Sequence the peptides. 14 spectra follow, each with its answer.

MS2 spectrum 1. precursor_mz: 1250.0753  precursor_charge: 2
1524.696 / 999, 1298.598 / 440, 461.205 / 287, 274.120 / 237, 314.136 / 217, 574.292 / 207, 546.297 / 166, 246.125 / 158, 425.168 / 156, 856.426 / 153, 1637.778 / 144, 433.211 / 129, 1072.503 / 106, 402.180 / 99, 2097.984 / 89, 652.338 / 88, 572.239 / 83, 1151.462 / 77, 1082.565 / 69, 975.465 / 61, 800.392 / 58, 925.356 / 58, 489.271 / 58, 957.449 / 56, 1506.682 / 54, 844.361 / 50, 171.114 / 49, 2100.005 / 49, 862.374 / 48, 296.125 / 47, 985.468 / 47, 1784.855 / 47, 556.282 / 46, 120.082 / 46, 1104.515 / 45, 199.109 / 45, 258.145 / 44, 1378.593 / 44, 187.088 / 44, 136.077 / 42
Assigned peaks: y(4) at 489.271, y(5) +Y at 652.338, y(7) +GF at 856.426, y(8) +E at 985.468, y(13) at 1524.696, y(14) +L at 1637.778, y(15) +F at 1784.855, y(18) +PTD at 2097.984, b(2) +SW at 274.120, b(3) +Q at 402.180, b(7) at 862.374, b(8) +L at 975.465, y(13)-H2O at 1506.682, y(19)-H2O^2 at 1104.515, b(7)-H2O at 844.361, b(8)-H2O at 957.449, a(2) at 246.125, int. PT-CO at 171.114, int. PT at 199.109, int. PTD-H2O at 296.125, int. PTD at 314.136, int. PTDF at 461.205, int. PTDFL at 574.292, immonium F at 120.082, immonium Y at 136.077
Putative peptide: SWQPTDFLPEPESEGFYDQVK
Confidence: 99%
PTMs: none | Explained intensity: 68%

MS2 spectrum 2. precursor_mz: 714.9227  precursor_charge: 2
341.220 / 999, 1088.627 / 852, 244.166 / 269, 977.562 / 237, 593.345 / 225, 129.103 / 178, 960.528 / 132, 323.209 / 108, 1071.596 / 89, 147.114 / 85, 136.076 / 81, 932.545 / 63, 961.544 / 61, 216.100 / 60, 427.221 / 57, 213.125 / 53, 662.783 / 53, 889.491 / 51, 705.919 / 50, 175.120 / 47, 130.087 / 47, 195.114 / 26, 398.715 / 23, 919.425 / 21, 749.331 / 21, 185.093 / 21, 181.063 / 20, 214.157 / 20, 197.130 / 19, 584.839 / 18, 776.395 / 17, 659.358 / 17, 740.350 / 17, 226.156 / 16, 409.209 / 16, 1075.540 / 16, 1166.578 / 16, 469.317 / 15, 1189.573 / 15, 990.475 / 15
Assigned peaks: y(1) +K at 147.114, y(2) +P at 244.166, y(3) +P at 341.220, y(4) +K at 469.317, b(9) at 889.491, b(10) +A at 960.528, b(11) +K at 1088.627, b(12)^2 +P at 593.345, y(1)-H2O at 129.103, y(1)-NH3 at 130.087, y(2)-H2O at 226.156, y(3)-H2O at 323.209, b(11)-NH3 at 1071.596, b(12)-NH3^2 at 584.839, prec-H2O^2 at 705.919, int. PP at 195.114
Putative peptide: RLTSVFGGAAKPPK
Confidence: 90%
PTMs: none | Explained intensity: 76% | Organism: Arabidopsis thaliana

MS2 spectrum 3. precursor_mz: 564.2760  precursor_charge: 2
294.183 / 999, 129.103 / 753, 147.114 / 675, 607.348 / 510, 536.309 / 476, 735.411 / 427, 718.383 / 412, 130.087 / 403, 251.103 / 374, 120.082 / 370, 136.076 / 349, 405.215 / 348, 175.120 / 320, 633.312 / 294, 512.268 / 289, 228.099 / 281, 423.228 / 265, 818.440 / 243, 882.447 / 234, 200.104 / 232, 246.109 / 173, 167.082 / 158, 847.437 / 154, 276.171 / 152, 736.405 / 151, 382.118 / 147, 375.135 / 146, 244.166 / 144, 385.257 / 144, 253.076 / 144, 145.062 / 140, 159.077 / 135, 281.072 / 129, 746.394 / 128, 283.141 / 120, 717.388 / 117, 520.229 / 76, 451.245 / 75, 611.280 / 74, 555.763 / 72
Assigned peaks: y(1) +K at 147.114, y(2) +F at 294.183, y(3) +E at 423.228, y(4) +L at 536.309, y(5) +A at 607.348, y(6) +Q at 735.411, y(7) +M[Oxidation] at 882.447, b(2) +SG at 145.062, b(3) +T at 246.109, y(1)-H2O at 129.103, y(1)-NH3 at 130.087, y(2)-H2O at 276.171, y(3)-H2O at 405.215, y(6)-NH3 at 718.383, b(3)-H2O at 228.099, b(4)-H2O at 375.135, prec-NH3^2 at 555.763, int. GT at 159.077, int. QA at 200.104, immonium F at 120.082
Putative peptide: SGTM[Oxidation]QALEFK
Confidence: 99%
PTMs: oxidation on M4 | Explained intensity: 66%

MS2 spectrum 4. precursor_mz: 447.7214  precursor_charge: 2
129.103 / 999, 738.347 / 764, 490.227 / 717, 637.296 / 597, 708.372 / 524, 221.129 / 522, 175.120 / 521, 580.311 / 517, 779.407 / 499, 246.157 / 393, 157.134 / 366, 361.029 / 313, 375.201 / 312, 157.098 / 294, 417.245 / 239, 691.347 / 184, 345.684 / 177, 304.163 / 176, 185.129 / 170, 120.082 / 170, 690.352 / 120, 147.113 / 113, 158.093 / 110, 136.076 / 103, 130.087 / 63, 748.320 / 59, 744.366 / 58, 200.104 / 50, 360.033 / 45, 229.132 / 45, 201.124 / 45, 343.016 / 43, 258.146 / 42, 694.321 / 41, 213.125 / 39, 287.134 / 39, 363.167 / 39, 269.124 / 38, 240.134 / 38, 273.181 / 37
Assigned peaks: y(1) +R at 175.120, y(2) +A at 246.157, y(3) +E at 375.201, y(4) +D at 490.227, y(5) +F at 637.296, y(6) +T at 738.347, b(2) +GV at 157.098, b(3) +T at 258.146, y(1)-NH3 at 158.093, y(2)-NH3 at 229.132, b(3)-H2O at 240.134, a(2) at 129.103, int. VT at 201.124, immonium F at 120.082
Putative peptide: GVTFDEAR
Confidence: 99%
PTMs: none | Explained intensity: 52%

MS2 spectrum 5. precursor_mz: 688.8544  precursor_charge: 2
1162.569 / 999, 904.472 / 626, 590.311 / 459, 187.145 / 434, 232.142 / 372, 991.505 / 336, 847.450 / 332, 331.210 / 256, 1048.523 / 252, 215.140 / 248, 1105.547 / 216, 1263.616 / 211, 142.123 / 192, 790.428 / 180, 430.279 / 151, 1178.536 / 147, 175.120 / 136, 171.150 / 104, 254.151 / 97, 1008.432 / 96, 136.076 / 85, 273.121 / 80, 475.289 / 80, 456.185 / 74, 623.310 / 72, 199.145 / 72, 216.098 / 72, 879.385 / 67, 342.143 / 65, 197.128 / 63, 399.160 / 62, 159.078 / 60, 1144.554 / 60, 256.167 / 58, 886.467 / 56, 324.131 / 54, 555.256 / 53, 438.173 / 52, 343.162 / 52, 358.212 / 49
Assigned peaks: y(1) +R at 175.120, y(2) +G at 232.142, y(3) +V at 331.210, y(4) +V at 430.279, y(5) +C[Carbamidomethyl] at 590.311, y(7) +TV at 790.428, y(8) +G at 847.450, y(9) +G at 904.472, y(10) +S at 991.505, y(11) +G at 1048.523, y(12) +G at 1105.547, y(13) +G at 1162.569, y(14) +T at 1263.616, b(2) +IT at 215.140, y(9)-H2O at 886.467, y(13)-H2O at 1144.554, y(14)-H2O^2 at 623.310, b(2)-H2O at 197.128, b(3)-H2O at 254.151, a(2) at 187.145, int. TG at 159.078, int. VV-CO at 171.150, int. VV at 199.145, int. TGG at 216.098, int. VVG at 256.167, int. TGGG at 273.121
Putative peptide: ITGGGSGGTVC[Carbamidomethyl]VVGR
Confidence: 99%
PTMs: carbamidomethylation on C11 | Explained intensity: 84%

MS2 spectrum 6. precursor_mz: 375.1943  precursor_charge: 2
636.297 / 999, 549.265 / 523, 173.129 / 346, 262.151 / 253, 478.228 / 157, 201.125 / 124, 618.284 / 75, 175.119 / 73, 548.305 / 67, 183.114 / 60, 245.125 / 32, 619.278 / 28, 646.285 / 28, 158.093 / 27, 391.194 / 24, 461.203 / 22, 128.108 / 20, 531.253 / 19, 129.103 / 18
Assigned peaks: y(1) +R at 175.119, y(2) +S at 262.151, y(3) +E at 391.194, y(4) +S at 478.228, y(5) +A at 549.265, y(6) +S at 636.297, b(2) +IS at 201.125, y(1)-NH3 at 158.093, y(2)-NH3 at 245.125, y(4)-NH3 at 461.203, y(5)-H2O at 531.253, y(6)-H2O at 618.284, y(6)-NH3 at 619.278, b(2)-H2O at 183.114, a(2) at 173.129
Putative peptide: ISASESR
Confidence: 99%
PTMs: none | Explained intensity: 95% | Organism: Arabidopsis thaliana

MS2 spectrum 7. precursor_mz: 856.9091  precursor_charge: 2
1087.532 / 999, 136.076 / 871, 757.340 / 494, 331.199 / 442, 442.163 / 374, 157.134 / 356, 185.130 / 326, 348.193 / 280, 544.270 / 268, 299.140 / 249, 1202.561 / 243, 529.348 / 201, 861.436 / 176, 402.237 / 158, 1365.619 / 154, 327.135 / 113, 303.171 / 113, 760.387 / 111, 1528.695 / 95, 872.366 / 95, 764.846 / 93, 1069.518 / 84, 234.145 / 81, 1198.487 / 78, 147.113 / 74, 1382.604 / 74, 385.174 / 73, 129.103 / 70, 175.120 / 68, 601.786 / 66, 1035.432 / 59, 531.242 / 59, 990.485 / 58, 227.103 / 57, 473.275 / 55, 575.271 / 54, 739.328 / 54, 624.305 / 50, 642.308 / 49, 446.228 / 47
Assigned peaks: y(1) +K at 147.113, y(2) +S at 234.145, y(3) +P at 331.199, y(4) +D at 446.228, y(5) +E at 575.271, y(7) +GK at 760.387, y(8) +T at 861.436, y(9) +E at 990.485, y(10) +P at 1087.532, y(10)^2 at 544.270, y(11) +D at 1202.561, y(11)^2 at 601.786, y(12) +Y at 1365.619, y(13) +Y at 1528.695, y(13)^2 at 764.846, b(2) +AI at 185.130, b(3) +Y at 348.193, b(12) at 1382.604, y(1)-H2O at 129.103, y(10)-H2O at 1069.518, a(2) at 157.134, int. PE at 227.103, int. YY-CO at 299.140, int. YY at 327.135, int. PETG at 385.174, int. YYD at 442.163, int. PETGKE at 642.308, immonium Y at 136.076
Putative peptide: AIYYDPETGKEDPSK
Confidence: 99%
PTMs: none | Explained intensity: 80%

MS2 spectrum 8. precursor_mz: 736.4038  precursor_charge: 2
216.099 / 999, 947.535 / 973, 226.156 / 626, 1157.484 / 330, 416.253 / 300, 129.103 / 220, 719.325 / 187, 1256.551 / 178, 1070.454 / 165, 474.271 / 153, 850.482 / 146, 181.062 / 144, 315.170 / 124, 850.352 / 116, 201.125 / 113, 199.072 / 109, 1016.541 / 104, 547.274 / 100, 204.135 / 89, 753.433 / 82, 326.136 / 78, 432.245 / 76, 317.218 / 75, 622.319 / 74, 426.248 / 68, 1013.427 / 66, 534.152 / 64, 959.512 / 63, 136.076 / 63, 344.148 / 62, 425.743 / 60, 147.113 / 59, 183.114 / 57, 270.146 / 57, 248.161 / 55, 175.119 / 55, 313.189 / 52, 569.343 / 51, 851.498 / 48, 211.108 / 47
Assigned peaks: y(1) +R at 175.119, y(5) at 569.343, y(7) +PS at 753.433, y(8) +P at 850.482, y(8)^2 at 425.743, y(9) +P at 947.535, y(9)^2 at 474.271, b(6) at 622.319, int. SPK at 313.189
Putative peptide: [Gln->pyro-Glu]-QTSPKPPPSPSPLR
Confidence: 85%
Could also be: other (prob. 15%)
PTMs: cyclisation to pyroglutamate on the N-terminus | Explained intensity: 25% | Organism: Arabidopsis thaliana

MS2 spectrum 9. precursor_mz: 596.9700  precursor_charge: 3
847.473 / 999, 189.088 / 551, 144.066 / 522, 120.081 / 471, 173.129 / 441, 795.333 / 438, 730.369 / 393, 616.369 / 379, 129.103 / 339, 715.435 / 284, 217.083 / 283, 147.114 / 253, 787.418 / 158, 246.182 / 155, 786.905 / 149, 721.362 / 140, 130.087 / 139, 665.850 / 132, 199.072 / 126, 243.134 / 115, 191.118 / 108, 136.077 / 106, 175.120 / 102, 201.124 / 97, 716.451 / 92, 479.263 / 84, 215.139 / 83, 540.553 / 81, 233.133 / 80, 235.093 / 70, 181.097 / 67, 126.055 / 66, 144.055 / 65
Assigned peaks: y(1) +K at 147.114, y(2) +V at 246.182, y(6) at 616.369, y(7) +V at 715.435, y(12)^2 at 665.850, y(13)^2 +E at 730.369, y(14)^2 +L at 786.905, b(2) +DT at 217.083, y(1)-H2O at 129.103, y(1)-NH3 at 130.087, y(13)-H2O^2 at 721.362, b(2)-H2O at 199.072, a(2) at 189.088
Putative peptide: DTLENDEEKVGAEIVK
Confidence: 90%
PTMs: none | Explained intensity: 44%

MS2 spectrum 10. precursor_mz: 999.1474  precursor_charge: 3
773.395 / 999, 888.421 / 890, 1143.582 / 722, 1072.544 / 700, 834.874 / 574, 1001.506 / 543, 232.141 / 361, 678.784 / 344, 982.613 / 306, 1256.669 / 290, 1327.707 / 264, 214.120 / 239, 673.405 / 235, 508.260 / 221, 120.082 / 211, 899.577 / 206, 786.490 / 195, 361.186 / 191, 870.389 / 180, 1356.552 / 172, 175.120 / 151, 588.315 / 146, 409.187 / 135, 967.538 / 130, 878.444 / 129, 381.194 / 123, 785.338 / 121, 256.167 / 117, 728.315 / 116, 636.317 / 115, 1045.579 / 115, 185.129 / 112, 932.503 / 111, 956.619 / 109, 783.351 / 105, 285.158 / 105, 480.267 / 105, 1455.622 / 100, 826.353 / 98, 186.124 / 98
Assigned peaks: y(1) +R at 175.120, y(2) +G at 232.141, y(3) +E at 361.186, y(5) +NL at 588.315, y(7) +GQ at 773.395, y(8) +D at 888.421, y(9) +L at 1001.506, y(10) +A at 1072.544, y(11) +A at 1143.582, y(12) +I at 1256.669, y(13) +A at 1327.707, b(4) at 409.187, b(5) +V at 508.260, b(6) +Q at 636.317, b(7) +M[Oxidation] at 783.351, b(8) +S at 870.389, b(12) at 1356.552, b(13) +V at 1455.622, a(4) at 381.194, a(5) at 480.267, int. AI at 185.129, int. VN-CO at 186.124, int. VN at 214.120, int. AIA at 256.167, int. NVA at 285.158, immonium F at 120.082
Putative peptide: GFGFVQM[Oxidation]SNENEVNVAIAALDGQNLEGR
Confidence: 99%
PTMs: oxidation on M7 | Explained intensity: 73%

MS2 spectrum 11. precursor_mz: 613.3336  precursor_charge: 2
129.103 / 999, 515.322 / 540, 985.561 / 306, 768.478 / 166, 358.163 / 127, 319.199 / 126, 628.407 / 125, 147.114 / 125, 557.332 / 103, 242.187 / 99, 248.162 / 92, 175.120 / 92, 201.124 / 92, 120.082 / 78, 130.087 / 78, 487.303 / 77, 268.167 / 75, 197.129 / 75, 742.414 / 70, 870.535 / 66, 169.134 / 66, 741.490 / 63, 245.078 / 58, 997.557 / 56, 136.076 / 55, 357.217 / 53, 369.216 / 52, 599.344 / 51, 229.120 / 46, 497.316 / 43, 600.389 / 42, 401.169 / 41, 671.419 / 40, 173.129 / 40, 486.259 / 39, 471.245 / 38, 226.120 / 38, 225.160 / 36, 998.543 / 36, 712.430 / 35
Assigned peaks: y(1) +R at 175.120, y(5) at 487.303, y(6) +L at 600.389, y(7) +A at 671.419, y(8) +P at 768.478, y(10) +DN at 997.557, b(2) +VE at 229.120, a(2) at 201.124
Putative peptide: VEDNPALAAAVR
Confidence: 90%
PTMs: none | Explained intensity: 14%

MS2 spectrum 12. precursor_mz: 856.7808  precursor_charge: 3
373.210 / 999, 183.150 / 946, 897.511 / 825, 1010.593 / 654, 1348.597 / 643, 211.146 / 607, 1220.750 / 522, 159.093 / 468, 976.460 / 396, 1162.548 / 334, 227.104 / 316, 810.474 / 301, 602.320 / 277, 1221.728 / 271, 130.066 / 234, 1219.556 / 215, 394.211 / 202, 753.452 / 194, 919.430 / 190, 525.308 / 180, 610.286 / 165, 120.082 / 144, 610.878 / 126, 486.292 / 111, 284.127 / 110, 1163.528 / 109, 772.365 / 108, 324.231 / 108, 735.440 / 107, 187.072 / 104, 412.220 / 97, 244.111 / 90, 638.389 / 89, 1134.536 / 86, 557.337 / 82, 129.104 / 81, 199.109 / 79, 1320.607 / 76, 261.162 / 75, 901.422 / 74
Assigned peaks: y(3) +PEK at 373.210, y(4) +L at 486.292, y(5) +A at 557.337, y(7) +PV at 753.452, y(8) +G at 810.474, y(9) +S at 897.511, y(10) +L at 1010.593, y(12)^2 +PI at 610.878, b(7) at 772.365, b(8) +F at 919.430, b(9) +G at 976.460, b(10) +W at 1162.548, b(11) +G at 1219.556, b(11)^2 at 610.286, b(12) +E at 1348.597, y(1)-H2O at 129.104, y(2)-NH3^2 at 130.066, y(6)-H2O at 638.389, y(7)-H2O at 735.440, b(8)-H2O at 901.422, a(10) at 1134.536, a(12) at 1320.607, int. PI-CO at 183.150, int. GE at 187.072, int. EP-CO at 199.109, int. PI at 211.146, int. EP at 227.104, int. GW at 244.111, int. GEP at 284.127, int. PIL at 324.231, immonium F at 120.082, immonium W at 159.093
Putative peptide: LGFHTTDFGWGEPILSGPVALPEK
Confidence: 99%
PTMs: none | Explained intensity: 84%

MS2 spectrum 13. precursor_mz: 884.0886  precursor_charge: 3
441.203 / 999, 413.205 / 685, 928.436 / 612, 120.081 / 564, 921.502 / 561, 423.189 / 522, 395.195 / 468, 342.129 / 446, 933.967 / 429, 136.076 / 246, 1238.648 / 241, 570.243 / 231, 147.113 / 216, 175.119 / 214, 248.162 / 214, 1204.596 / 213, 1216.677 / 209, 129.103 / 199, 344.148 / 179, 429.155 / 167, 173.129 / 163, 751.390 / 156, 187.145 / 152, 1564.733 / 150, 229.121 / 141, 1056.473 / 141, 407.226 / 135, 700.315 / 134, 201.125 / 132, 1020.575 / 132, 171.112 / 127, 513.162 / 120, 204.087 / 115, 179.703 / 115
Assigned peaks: y(1) +K at 147.113, y(2) +T at 248.162, y(6) at 751.390, y(8) +GL at 921.502, y(9) +V at 1020.575, y(11) +AM[Oxidation] at 1238.648, y(17)^2 at 933.967, b(3) +[Gln->pyro-Glu]-QET at 342.129, b(4) +V at 441.203, b(5) +E at 570.243, y(1)-H2O at 129.103, b(4)-H2O at 423.189, a(4) at 413.205, int. VA at 171.112, int. TV-CO at 173.129, int. TV at 201.125, int. VE at 229.121, int. VED at 344.148, int. PC[Carbamidomethyl]GN at 429.155, immonium F at 120.081
Putative peptide: [Gln->pyro-Glu]-QETVEDVPC[Carbamidomethyl]GNTVAM[Oxidation]VGLDQFITK
Confidence: 90%
PTMs: cyclisation to pyroglutamate on the N-terminus, carbamidomethylation on C9 and oxidation on M15 | Explained intensity: 68%

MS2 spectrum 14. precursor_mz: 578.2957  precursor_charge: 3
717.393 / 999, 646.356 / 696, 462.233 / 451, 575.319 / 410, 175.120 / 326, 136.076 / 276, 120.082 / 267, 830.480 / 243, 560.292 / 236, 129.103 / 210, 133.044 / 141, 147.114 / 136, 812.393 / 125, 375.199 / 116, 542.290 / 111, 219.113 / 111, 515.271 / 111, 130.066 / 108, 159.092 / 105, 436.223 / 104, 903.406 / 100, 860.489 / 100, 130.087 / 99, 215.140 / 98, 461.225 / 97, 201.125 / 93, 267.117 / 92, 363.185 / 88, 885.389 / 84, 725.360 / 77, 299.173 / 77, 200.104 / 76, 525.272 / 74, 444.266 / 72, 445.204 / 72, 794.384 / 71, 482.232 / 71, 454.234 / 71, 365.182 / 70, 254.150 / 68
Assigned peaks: y(1) +R at 175.120, y(3) +AE at 375.199, y(4) +S at 462.233, y(5) +L at 575.319, y(6) +A at 646.356, y(7) +A at 717.393, y(8) +I at 830.480, b(2) +QA at 200.104, b(3) +V at 299.173, b(10) at 903.406, y(4)-NH3 at 445.204, b(5)-NH3 at 454.234, b(6)-NH3 at 525.272, b(9)-H2O at 725.360, b(10)-H2O at 885.389, int. VT at 201.125, immonium C(cam) at 133.044
Putative peptide: QAVTAAGSGC[Carbamidomethyl]IAALSAER
Confidence: 99%
PTMs: carbamidomethylation on C10 | Explained intensity: 59%

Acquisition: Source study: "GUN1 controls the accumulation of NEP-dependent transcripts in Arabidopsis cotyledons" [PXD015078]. Taxonomy: Arabidopsis thaliana. Cleavage enzyme: trypsin. Acquisition was done on Q Exactive.